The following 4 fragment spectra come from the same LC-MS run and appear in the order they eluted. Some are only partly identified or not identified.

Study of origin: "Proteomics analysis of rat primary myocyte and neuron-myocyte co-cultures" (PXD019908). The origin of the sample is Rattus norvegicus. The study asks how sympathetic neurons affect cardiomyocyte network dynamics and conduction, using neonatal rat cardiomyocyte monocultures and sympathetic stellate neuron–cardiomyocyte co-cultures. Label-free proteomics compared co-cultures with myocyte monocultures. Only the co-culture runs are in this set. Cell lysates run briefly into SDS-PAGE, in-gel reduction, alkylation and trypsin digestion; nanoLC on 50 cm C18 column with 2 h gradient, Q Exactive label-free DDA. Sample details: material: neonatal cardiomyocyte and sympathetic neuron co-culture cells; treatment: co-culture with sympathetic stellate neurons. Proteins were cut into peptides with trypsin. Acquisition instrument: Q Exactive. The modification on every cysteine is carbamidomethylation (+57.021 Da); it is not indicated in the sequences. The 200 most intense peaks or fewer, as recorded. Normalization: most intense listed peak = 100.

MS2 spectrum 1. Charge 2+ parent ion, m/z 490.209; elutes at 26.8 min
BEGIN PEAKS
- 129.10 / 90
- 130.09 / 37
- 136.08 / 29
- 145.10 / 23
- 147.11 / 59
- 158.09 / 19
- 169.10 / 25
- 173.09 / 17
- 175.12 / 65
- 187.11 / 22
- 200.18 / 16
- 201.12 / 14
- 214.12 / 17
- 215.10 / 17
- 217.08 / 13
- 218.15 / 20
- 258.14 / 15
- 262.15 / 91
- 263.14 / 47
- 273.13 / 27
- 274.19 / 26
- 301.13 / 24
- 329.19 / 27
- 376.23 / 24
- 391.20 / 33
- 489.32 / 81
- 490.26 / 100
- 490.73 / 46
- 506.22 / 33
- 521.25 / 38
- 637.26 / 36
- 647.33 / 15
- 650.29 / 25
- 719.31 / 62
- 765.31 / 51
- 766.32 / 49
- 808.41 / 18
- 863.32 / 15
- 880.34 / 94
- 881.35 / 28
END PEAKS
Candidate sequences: no reliable match

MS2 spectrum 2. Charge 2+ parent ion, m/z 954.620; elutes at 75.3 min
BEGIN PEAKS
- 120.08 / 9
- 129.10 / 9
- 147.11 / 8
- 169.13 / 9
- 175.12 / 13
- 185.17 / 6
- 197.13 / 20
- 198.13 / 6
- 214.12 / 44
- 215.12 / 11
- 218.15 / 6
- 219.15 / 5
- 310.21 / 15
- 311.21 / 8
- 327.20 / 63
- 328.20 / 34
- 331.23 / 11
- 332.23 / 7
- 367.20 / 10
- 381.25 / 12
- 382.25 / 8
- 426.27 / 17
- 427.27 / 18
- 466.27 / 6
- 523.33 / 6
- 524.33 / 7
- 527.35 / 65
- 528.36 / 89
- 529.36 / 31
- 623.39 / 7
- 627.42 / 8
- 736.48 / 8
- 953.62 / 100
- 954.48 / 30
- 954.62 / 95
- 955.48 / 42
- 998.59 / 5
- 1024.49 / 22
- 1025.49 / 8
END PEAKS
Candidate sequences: no peptide assigned

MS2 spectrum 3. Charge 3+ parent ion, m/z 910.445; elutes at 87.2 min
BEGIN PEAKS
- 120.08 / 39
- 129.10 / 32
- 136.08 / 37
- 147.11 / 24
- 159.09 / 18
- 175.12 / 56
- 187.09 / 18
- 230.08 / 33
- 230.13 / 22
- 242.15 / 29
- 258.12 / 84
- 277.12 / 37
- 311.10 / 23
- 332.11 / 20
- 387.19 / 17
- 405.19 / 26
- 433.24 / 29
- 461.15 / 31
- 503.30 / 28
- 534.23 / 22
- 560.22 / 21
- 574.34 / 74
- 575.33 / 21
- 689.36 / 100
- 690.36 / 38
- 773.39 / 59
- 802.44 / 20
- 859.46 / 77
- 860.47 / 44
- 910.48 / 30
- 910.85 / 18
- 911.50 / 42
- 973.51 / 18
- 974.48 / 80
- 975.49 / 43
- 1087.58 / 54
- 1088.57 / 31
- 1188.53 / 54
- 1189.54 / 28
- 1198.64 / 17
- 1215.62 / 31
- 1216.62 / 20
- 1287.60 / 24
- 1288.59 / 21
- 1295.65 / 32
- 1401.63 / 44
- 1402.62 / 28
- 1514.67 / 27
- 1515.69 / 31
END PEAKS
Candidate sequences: no reliable match

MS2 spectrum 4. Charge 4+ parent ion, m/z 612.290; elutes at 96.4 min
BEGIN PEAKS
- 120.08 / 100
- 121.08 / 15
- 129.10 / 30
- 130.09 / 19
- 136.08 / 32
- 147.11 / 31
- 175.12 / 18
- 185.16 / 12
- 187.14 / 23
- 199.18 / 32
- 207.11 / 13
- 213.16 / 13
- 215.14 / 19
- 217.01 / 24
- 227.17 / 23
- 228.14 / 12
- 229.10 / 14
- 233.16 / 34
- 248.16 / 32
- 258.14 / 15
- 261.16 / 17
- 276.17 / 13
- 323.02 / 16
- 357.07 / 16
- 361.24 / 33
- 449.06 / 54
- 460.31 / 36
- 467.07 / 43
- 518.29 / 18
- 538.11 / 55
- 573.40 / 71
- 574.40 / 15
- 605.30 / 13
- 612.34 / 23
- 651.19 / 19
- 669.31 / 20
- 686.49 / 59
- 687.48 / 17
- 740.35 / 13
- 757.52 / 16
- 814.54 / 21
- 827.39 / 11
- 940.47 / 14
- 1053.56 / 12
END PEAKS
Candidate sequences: unassigned